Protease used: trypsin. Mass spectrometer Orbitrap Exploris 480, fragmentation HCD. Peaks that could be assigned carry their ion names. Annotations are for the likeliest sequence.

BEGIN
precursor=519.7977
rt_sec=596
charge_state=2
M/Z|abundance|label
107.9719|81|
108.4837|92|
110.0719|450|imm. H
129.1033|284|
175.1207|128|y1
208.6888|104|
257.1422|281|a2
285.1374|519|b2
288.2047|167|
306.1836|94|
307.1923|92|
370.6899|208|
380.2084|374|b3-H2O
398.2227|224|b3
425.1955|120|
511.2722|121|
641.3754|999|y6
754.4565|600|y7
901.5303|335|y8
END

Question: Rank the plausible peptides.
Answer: HFIPSGKPR (confidence 99%)

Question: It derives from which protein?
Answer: Tfp pilus assembly protein PilF (C3Y92_18375, A0A4P6HQM7, Solidesulfovibrio carbinolicus), residues 64 to 72.